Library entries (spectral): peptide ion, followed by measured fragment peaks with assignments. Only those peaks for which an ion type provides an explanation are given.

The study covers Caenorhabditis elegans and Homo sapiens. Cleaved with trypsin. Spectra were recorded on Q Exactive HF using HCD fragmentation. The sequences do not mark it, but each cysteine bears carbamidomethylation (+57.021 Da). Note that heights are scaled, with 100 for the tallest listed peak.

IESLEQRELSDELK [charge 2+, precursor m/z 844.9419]
(129.102 66) = y1-H2O | (130.087 53) = y1-NH3 | (147.113 98) = y1 | (173.128 10) = internal-SL-CO | (201.124 19) = internal-SL |
(215.139 43) = a2 | (243.134 46) = b2 | (260.197 67) = y2 | (312.154 17) = b3-H2O | (330.167 28) = b3 |
(371.231 26) = y3-H2O | (389.241 17) = y3 | (591.302 27) = y5 | (704.382 12) = y6 | (715.347 12) = b12(2+) |
(723.876 41) = y12(2+) | (788.399 21) = y13(2+) | (835.944 20) = prec-H2O(2+) | (985.496 11) = b8 | (1098.579 12) = b9 |
(1117.573 10) = y9 | (1300.640 61) = b11 | (1401.686 14) = a12 | (1429.685 100) = b12 | (1446.729 17) = y12 |
(1514.781 20) = a13 | (1542.760 28) = b13
Chance of being right: 0.98

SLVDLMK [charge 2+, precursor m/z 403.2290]
(60.045 4) = a1 | (72.081 19) = V immonium | (84.081 16) = K-NH3 immonium | (86.097 84) = L/I immonium | (104.054 3) = M immonium |
(129.103 25) = y1-H2O | (130.086 18) = y1-NH3 | (147.113 36) = y1 | (173.129 100) = a2 | (201.124 17) = b2 |
(215.102 4) = internal-VD | (229.120 5) = internal-DL | (260.143 3) = y2-H2O | (278.153 15) = y2 | (328.187 17) = internal-LVD |
(391.236 10) = y3 | (506.265 9) = y4 | (605.333 18) = y5
Chance of being right: 0.98